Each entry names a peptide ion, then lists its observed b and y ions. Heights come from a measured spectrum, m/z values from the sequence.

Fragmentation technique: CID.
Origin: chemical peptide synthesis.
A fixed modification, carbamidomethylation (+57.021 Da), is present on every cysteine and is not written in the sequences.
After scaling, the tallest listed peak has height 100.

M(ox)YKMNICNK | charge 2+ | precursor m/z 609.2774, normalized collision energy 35
261.156 14 y2
311.106 14 b2
342.646 14 b5^2
390.181 20 y6^2
399.188 6 b6^2
421.186 34 y3
439.201 11 b3
454.228 31 y7^2
534.270 34 y4
535.760 20 y8^2
536.225 34 b8^2
570.241 26 b4
648.313 37 y5
684.284 14 b5
779.354 100 y6
797.368 37 b6
907.449 49 y7
957.399 23 b7
1070.512 17 y8
1071.442 23 b8

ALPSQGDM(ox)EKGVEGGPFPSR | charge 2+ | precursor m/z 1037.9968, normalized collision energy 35
359.204 4 y3
603.325 6 y5
660.346 4 y6
669.320 4 b7
703.840 4 y13^2
708.327 2 b14^2
717.368 20 y7
761.354 4 y14^2
785.364 4 b16^2
789.865 4 y15^2
816.356 2 b8
846.410 13 y8
853.894 2 y16^2
858.898 2 b17^2
897.410 4 y17^2
907.425 2 b18^2
945.936 100 y18^2
1002.500 26 y10
1073.493 2 b10
1130.595 9 y11
1229.583 4 b12
1259.638 4 y12
1358.626 11 b13
1406.673 15 y13
1578.722 4 y15
1716.790 4 b17

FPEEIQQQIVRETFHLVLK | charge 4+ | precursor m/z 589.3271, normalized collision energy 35
245.128 11 b2
260.197 6 y2
305.208 4 y5^2
359.265 6 y3
374.171 6 b3
378.742 2 y6^2
381.561 2 y9^3
429.266 6 y7^2
452.278 6 y11^3
472.349 13 y4
493.787 4 y8^2
494.965 6 y12^3
503.214 11 b4
537.651 6 y13^3
571.838 43 y9^2
580.337 49 y14^3
609.408 9 y5
616.298 11 b5
618.032 19 y15^3
621.372 17 y10^2
628.320 15 b15^3
661.046 11 y16^3
666.014 17 b16^3
677.914 36 y11^2
684.867 2 b11^2
699.037 32 b17^3
704.060 45 y17^3
736.411 100 y18^3
741.943 28 y12^2
744.356 11 b6
749.388 4 b12^2
756.477 6 y6
799.912 4 b13^2
805.972 30 y13^2
870.002 13 y14^2
872.415 2 b7
873.446 4 b14^2
926.544 11 y15^2
941.976 4 b15^2
991.065 4 y16^2
1000.473 2 b8
1048.052 2 b17^2
1055.586 2 y17^2

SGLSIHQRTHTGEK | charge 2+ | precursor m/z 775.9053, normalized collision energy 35
258.145 5 b3
333.177 19 y3
345.177 10 b4
434.225 43 y4
547.279 19 y9^2
559.297 19 b10^2
571.283 29 y5
595.320 33 b6
603.821 19 y10^2
609.821 19 b11^2
638.331 48 b12^2
647.337 29 y11^2
672.331 29 y6
702.853 100 b13^2
703.879 81 y12^2
723.378 33 b7
732.389 14 y13^2
828.432 38 y7
879.480 29 b8
956.491 33 y8
980.527 24 b9
1093.550 48 y9
1117.586 57 b10
1275.655 5 b12
1404.698 10 b13

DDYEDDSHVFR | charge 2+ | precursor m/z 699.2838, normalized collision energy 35
231.061 2 b2
322.187 27 y2
323.177 6 y5^2
394.124 11 b3
421.256 18 y3
438.204 4 y7^2
489.160 1 b8^2
502.725 11 y8^2
523.167 9 b4
558.315 23 y4
584.257 100 y9^2
612.228 2 b10^2
638.194 6 b5
641.770 38 y10^2
645.347 30 y5
753.221 6 b6
760.374 28 y6
840.253 8 b7
875.401 55 y7
977.312 16 b8
1004.443 38 y8
1076.380 24 b9
1167.506 6 y9
1223.449 10 b10

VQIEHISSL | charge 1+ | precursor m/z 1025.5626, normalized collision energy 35
470.261 1 b4
556.309 12 y5
607.320 34 b5
685.352 6 y6
720.404 100 b6
798.436 8 y7
807.436 28 b7
894.468 26 b8